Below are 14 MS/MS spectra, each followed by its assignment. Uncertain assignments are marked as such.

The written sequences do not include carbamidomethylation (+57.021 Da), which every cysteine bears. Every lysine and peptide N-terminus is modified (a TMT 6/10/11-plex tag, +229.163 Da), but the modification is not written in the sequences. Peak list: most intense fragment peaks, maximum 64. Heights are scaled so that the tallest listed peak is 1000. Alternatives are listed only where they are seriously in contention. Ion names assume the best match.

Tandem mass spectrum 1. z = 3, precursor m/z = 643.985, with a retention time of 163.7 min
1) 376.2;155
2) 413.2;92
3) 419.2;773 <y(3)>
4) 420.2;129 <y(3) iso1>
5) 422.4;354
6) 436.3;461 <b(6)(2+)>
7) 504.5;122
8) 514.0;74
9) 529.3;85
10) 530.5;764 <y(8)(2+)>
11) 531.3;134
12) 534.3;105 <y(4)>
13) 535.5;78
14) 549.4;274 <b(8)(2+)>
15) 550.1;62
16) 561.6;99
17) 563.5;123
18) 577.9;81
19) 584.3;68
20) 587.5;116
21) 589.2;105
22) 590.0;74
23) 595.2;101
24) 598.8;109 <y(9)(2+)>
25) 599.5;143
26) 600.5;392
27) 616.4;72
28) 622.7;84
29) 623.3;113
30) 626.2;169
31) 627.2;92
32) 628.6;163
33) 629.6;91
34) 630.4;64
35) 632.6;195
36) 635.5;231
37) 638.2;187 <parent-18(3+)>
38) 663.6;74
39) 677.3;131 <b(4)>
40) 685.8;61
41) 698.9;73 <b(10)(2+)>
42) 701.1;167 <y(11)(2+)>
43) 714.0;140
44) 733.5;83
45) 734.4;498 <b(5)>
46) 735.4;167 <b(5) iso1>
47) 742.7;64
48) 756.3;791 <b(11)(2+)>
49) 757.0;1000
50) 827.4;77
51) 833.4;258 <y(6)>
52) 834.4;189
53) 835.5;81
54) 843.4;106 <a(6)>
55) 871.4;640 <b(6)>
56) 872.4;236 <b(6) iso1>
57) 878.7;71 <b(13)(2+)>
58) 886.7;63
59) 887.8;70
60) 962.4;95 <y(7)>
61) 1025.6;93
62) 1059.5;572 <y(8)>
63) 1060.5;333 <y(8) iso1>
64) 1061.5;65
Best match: GNEFGHPEWLDFPR
Probability: 99%

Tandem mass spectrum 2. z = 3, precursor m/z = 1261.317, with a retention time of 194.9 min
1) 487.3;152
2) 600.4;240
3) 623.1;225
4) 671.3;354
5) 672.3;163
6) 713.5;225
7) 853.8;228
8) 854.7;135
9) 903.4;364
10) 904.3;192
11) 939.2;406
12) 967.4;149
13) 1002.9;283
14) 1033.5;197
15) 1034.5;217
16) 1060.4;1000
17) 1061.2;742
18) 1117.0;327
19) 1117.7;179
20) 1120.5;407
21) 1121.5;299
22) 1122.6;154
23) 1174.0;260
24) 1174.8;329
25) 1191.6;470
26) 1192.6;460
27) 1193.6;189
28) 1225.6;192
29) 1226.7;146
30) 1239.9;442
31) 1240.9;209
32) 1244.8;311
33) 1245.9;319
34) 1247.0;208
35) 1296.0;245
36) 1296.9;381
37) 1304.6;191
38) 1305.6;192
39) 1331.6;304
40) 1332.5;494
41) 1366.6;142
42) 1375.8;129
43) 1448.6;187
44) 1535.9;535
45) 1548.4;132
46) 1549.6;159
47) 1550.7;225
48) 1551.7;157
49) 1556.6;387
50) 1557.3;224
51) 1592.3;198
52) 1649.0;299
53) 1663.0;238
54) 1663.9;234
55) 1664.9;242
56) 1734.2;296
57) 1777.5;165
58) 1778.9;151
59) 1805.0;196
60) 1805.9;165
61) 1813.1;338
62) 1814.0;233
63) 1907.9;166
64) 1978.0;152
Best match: unassigned

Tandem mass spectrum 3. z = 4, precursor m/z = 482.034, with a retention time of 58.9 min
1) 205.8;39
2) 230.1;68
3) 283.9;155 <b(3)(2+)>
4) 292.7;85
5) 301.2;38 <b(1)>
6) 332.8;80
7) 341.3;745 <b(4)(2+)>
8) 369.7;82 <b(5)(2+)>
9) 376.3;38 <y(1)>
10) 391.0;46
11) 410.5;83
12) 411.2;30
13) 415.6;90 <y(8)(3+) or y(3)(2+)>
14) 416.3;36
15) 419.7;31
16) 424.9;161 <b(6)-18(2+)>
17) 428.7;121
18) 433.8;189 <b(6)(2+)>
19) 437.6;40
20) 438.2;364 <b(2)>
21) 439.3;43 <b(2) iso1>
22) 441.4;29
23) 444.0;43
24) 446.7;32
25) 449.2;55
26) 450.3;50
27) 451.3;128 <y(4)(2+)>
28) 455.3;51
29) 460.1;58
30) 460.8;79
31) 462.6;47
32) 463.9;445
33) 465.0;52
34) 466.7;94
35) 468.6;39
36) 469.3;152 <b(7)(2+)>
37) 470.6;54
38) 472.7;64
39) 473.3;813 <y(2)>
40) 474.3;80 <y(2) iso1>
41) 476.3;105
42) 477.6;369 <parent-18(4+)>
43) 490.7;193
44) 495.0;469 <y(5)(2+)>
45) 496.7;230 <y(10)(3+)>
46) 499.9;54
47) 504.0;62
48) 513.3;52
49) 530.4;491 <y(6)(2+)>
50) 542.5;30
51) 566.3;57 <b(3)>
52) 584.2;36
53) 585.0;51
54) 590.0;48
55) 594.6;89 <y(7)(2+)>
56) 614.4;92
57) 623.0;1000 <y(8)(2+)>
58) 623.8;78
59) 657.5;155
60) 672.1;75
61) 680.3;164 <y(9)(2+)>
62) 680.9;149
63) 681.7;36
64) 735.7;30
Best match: AHQN[+0.9840]GQASAKPK
Probability: 98%

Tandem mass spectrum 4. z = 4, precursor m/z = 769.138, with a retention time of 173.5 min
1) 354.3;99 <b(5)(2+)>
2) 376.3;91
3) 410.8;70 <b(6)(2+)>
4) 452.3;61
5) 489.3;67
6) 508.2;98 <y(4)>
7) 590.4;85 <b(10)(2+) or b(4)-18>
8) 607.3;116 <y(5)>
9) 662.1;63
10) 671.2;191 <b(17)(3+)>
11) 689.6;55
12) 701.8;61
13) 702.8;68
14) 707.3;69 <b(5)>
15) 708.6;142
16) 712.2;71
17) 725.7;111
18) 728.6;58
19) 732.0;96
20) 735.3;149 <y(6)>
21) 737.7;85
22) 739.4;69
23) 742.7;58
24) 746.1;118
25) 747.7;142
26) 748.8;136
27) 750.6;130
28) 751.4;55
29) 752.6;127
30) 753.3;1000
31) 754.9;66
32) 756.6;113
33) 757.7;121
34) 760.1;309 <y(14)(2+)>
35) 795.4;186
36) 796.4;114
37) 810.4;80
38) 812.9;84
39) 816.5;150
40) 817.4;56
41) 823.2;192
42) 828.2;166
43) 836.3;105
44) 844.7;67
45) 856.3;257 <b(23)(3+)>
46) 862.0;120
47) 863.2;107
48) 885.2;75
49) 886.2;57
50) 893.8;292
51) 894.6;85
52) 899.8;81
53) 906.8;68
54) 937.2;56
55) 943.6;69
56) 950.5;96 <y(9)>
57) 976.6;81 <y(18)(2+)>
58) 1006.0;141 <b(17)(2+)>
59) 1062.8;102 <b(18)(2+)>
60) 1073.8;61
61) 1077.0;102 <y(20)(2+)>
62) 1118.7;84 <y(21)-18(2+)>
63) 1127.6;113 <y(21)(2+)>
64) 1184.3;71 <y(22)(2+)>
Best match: ALHGVLTNSGDFLHDGFLSGAQVDM[+15.9949]AR
Probability: 99%

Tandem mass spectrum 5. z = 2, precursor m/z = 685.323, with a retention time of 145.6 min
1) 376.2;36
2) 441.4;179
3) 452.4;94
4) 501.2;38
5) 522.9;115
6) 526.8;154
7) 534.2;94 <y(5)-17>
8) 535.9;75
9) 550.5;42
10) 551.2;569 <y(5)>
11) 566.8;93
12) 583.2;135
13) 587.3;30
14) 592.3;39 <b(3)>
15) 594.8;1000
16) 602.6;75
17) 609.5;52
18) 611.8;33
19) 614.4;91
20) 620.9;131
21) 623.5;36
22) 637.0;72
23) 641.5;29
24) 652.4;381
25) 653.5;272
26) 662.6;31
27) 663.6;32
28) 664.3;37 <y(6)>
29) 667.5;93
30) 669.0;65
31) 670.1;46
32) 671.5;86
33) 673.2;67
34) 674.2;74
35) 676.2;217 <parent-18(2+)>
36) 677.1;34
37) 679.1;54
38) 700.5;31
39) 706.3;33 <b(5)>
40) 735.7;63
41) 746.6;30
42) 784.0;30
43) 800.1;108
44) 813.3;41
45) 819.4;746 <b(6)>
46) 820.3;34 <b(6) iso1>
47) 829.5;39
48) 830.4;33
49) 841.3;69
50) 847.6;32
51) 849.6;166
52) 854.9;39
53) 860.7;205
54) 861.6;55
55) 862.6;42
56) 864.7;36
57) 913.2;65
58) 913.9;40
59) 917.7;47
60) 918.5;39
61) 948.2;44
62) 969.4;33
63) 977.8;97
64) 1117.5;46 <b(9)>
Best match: ACMGGLPSNAY
Probability: 50%

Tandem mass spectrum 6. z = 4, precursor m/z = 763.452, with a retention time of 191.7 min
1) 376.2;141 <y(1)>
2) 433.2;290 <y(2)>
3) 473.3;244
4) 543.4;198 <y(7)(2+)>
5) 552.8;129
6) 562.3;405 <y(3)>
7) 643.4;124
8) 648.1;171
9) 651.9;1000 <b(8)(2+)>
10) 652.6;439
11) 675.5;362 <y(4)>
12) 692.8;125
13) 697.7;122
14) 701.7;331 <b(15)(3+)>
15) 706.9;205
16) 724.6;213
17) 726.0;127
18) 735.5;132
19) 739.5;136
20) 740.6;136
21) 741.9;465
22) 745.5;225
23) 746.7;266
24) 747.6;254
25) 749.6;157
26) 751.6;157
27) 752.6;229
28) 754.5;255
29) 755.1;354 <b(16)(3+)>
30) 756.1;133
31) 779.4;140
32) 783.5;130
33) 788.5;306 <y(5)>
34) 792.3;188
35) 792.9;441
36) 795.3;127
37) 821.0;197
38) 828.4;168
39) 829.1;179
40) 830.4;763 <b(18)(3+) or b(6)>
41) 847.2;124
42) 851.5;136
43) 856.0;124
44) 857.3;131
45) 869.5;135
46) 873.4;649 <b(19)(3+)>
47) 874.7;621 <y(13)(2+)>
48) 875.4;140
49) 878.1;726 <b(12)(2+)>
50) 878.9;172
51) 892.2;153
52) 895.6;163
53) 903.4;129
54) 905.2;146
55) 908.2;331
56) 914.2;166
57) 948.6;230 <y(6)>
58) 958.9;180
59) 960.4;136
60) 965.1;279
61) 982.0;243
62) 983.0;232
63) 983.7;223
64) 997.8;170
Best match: IFVAGLKDPQQVPIHCLIEGK isolated at M+1
Probability: 99%

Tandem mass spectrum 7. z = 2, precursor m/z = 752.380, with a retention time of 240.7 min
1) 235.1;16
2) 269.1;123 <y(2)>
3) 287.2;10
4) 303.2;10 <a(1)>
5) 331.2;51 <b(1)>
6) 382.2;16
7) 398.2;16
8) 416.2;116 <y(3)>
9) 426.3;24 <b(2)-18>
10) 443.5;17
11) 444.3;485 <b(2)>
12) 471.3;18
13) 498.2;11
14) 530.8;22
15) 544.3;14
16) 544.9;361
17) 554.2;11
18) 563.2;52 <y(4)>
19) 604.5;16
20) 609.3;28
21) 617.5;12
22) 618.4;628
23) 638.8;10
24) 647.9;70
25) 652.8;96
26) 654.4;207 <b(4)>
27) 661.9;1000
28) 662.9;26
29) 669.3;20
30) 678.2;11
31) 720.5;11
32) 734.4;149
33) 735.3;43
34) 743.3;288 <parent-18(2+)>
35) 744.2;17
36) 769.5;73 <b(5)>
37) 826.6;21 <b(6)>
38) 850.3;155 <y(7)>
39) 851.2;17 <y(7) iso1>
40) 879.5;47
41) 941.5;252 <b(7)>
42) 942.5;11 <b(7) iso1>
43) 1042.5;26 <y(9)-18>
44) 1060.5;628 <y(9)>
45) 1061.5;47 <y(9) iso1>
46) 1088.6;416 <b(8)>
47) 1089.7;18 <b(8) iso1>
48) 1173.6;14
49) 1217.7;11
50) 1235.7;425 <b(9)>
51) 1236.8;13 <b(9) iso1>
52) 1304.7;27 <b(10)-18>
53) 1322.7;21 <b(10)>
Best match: TIPIDGDFFSY
Probability: 99%

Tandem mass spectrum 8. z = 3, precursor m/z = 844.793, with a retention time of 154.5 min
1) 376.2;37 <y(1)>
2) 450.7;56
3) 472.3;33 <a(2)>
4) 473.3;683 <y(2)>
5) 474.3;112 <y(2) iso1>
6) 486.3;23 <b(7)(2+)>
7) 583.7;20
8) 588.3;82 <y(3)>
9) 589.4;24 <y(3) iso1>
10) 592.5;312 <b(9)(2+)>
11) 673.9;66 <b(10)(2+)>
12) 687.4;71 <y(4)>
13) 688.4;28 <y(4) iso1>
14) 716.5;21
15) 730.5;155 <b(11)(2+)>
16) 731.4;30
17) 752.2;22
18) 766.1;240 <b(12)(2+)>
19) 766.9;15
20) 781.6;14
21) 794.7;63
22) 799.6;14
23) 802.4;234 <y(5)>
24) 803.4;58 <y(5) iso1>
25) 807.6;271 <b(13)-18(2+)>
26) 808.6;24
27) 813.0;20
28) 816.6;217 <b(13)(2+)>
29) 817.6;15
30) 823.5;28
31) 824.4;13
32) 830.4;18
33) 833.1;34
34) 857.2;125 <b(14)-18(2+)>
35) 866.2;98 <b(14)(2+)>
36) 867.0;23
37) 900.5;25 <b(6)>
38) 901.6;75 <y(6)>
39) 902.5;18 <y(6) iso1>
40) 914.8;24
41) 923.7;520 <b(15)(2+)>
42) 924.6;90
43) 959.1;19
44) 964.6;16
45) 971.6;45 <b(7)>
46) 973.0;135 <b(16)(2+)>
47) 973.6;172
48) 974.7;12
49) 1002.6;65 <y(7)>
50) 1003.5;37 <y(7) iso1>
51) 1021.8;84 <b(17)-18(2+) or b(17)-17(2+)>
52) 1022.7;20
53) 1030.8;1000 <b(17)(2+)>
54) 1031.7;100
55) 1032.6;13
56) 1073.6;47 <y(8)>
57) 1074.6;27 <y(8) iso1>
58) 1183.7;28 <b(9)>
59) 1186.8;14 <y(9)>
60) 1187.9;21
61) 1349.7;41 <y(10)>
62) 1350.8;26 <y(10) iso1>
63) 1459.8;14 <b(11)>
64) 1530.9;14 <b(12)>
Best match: RNTGIEAPDYLATVDVDPK
Probability: 99%

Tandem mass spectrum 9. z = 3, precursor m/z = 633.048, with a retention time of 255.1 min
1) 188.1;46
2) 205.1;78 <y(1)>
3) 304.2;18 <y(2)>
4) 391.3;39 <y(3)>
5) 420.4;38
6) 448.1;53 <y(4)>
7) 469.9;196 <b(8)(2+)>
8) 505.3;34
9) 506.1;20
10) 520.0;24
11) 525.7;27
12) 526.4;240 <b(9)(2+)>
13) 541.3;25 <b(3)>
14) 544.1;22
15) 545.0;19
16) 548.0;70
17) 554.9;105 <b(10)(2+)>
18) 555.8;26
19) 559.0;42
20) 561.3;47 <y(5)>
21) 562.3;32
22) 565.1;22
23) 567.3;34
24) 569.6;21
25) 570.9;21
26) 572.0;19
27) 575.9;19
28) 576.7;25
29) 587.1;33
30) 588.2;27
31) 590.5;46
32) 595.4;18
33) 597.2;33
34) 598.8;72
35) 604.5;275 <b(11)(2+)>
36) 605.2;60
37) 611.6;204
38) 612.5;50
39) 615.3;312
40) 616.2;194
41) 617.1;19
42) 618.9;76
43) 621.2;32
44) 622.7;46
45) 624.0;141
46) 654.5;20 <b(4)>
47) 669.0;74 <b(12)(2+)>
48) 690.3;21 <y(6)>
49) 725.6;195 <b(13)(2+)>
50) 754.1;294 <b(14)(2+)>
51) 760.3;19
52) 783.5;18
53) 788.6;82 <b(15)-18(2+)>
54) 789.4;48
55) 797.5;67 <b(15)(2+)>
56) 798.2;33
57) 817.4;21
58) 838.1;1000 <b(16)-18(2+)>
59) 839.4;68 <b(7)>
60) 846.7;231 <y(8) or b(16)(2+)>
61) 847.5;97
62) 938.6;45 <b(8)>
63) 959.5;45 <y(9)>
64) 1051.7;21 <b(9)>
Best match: LVVIGAGVIGVELGSVW
Probability: 90%

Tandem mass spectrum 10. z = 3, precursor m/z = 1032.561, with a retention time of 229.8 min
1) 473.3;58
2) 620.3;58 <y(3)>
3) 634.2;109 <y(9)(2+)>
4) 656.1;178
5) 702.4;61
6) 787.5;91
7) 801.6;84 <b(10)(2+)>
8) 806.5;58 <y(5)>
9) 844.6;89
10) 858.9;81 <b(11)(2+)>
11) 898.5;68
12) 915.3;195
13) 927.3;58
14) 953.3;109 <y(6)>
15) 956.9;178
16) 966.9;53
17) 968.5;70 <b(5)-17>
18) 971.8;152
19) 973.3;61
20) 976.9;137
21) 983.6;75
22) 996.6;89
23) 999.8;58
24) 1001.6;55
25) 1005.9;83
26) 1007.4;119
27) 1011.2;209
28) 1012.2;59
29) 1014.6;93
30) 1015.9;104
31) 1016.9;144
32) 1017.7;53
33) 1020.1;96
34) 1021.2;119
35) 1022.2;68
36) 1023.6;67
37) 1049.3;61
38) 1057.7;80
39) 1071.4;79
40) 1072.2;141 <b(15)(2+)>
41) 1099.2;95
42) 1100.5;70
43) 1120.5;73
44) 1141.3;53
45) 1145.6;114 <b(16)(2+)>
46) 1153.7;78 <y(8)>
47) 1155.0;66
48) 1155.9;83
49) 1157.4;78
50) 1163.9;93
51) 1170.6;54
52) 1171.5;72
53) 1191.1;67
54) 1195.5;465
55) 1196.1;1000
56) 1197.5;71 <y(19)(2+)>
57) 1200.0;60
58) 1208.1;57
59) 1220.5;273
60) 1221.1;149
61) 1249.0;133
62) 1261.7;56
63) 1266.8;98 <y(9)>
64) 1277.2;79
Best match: KDPEGLFLQDN[+0.9840]IIAEFSVDEK
Probability: 80%
Competing matches: KDPEGLFLQ[+0.9840]DNIIAEFSVDEK, probability 15%
The fragments leave the site open.

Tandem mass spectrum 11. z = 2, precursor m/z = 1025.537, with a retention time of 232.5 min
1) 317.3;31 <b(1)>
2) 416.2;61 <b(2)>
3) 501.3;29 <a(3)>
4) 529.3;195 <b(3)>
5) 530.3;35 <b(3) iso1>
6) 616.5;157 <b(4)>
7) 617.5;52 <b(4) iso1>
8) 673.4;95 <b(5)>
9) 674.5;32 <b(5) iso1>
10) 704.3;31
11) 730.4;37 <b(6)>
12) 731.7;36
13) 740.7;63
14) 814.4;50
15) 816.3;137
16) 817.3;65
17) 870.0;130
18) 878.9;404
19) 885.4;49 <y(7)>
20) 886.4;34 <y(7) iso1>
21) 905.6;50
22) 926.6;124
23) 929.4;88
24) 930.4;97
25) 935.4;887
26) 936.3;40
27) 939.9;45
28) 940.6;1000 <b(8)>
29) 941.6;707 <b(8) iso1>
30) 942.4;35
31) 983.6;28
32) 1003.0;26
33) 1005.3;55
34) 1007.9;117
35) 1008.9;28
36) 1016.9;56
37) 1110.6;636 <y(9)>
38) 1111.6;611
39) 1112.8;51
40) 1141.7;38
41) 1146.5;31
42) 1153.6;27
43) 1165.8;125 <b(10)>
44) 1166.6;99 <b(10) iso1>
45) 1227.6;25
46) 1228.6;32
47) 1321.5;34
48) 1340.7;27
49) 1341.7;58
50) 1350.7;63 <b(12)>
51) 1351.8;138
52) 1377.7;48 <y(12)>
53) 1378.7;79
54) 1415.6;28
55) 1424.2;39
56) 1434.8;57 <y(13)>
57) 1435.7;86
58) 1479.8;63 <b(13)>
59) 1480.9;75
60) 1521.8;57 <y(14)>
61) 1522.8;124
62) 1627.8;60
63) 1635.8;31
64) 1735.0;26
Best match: SVLSGGPLPQGQEFELY
Probability: 99%

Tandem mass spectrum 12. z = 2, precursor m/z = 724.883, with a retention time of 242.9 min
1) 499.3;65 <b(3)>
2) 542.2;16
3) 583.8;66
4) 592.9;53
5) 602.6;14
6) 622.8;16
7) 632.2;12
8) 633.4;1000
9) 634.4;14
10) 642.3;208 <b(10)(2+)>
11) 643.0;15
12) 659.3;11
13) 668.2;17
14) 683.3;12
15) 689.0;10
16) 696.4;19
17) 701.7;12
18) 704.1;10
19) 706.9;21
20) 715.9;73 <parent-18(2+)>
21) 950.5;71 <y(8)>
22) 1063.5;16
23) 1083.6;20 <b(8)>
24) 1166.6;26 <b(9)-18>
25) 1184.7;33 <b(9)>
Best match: GVLPGEDWTVF
Probability: 90%

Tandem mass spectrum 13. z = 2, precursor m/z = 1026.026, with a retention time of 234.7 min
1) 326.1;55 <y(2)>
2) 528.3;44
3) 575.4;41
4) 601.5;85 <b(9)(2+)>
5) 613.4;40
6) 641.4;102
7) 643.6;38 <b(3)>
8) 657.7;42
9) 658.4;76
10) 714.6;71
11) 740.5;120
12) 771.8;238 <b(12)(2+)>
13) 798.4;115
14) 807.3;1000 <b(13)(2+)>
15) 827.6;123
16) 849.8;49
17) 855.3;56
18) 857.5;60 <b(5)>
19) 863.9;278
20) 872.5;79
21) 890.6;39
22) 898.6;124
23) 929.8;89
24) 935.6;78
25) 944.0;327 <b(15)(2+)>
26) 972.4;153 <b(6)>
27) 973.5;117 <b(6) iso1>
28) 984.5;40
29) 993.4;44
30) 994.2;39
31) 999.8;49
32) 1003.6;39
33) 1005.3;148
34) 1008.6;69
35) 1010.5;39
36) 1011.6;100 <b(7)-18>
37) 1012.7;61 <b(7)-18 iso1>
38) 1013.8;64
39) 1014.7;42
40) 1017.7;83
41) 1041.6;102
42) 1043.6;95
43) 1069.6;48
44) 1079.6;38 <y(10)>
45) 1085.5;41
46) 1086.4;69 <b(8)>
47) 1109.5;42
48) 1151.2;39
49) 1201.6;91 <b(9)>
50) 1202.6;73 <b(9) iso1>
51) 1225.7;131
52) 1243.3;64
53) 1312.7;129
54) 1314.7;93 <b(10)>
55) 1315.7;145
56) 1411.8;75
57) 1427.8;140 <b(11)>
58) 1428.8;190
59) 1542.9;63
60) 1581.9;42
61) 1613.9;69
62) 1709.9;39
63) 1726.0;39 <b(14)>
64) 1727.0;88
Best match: HLYTLDGGDIINALCF
Probability: 99%

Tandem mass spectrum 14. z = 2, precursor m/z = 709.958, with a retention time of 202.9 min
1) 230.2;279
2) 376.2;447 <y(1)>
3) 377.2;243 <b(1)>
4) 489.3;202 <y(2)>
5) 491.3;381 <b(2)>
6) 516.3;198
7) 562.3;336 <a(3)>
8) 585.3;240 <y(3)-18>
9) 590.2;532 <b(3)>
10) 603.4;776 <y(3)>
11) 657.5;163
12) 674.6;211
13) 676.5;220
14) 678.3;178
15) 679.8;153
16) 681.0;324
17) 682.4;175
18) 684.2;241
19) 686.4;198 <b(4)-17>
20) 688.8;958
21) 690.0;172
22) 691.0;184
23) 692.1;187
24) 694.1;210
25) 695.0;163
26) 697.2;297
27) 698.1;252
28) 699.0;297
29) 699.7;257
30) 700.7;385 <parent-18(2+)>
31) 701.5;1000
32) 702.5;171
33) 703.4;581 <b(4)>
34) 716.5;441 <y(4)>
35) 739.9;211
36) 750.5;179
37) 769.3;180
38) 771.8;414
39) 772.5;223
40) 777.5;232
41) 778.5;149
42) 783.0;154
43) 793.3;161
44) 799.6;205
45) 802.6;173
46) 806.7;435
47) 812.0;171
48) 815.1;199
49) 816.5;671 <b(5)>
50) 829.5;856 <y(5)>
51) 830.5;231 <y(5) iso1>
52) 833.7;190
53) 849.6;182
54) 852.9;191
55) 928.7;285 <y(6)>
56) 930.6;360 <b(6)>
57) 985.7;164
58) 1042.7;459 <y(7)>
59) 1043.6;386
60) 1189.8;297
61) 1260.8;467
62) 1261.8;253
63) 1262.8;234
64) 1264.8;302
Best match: FNVLINLK
Probability: 99%

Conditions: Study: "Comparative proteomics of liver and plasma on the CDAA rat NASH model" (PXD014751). The sample analysed here came from Rattus norvegicus. Sample details: strain: Han Wistar (RjHan:WI); time: 12 weeks on diet; diet: CDAA and CSAA animals mixed in one TMT plex. Enzyme used for proteolysis: trypsin. Acquisition details: instrument Orbitrap Fusion Lumos, fragmentation CID. Fragment masses are of low resolution, good to about 0.5 m/z.